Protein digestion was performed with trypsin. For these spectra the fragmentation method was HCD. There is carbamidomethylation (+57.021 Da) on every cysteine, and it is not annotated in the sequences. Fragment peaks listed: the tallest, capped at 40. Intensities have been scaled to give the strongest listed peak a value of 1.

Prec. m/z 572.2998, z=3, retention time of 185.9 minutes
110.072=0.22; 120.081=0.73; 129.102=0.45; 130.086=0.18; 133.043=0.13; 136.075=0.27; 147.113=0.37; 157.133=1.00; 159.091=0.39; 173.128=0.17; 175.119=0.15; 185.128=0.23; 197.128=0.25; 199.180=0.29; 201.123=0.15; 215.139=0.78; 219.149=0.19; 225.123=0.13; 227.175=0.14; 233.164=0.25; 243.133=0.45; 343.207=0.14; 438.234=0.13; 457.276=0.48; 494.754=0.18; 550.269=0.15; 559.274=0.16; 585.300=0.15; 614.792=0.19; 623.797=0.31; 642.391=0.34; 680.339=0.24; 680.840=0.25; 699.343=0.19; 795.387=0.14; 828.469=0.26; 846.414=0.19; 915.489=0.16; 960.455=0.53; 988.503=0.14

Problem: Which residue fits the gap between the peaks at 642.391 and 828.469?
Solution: Difference 186.078, in line with tryptophan (W) (residue mass 186.079).

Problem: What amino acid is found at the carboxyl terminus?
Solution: Lysine [K].

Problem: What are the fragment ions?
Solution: 147.113 -> y1, 457.276 -> y4, 642.391 -> y6, 828.469 -> y7, 988.503 -> y8, 494.754 -> y8²⁺, 559.274 -> y9²⁺, 623.797 -> y10²⁺, 680.339 -> y11²⁺, 243.133 -> b2, 129.102 -> y1-H2O, 130.086 -> y1-NH3, 550.269 -> y9-H2O²⁺, 614.792 -> y10-H2O²⁺, 225.123 -> b2-H2O, 215.139 -> a2, 199.180 -> LL-CO internal, 227.175 -> LL internal, 133.043 -> imm. C(cam), 159.091 -> imm. W, 680.840 -> y11²⁺ 13C

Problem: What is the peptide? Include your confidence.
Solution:
* ELLLEECWGKPNVK [99%]

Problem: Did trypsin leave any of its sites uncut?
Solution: None.